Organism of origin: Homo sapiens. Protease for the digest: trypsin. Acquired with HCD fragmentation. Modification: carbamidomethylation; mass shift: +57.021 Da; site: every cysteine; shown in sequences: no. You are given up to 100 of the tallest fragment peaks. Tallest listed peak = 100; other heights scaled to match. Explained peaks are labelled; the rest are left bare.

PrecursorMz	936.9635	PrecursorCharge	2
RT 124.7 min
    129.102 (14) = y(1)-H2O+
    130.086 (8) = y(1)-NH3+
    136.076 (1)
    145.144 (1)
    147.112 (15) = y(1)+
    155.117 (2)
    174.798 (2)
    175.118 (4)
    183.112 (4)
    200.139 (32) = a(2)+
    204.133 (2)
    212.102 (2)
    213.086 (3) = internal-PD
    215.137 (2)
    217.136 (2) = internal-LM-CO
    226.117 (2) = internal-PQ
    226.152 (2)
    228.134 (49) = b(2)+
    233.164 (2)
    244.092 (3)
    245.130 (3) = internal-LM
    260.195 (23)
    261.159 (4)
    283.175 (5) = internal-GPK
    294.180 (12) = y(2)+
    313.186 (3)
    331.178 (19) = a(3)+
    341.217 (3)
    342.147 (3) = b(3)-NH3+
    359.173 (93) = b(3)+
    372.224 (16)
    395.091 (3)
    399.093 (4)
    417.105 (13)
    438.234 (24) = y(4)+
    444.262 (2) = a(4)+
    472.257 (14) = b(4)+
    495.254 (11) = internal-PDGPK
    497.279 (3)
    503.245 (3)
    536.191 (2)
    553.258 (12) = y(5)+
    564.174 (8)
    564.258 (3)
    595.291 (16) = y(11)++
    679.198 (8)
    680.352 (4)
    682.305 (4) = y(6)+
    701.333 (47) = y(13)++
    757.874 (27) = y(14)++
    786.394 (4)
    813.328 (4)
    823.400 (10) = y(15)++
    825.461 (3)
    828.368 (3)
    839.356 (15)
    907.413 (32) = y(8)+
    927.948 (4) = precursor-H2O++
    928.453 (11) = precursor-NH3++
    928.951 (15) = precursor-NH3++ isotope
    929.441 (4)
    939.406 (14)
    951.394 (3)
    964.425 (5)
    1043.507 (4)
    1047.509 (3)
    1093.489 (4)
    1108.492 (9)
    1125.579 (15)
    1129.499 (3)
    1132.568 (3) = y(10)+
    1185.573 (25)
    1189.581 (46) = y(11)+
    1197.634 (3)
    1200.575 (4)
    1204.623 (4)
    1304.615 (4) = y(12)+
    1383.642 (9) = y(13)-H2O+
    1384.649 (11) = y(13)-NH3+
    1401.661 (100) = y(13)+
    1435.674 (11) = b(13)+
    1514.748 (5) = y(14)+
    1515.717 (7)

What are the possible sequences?
NLMLPDGPKPQEDGSFK (0.99)

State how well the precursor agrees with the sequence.
By calculation the m/z is 936.9617, which means an error of +2.0 ppm.

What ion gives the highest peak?
The ion at m/z 1401.661 is y(13)+, corresponding to the last 13 residues (PDGPKPQEDGSFK), charge 1+.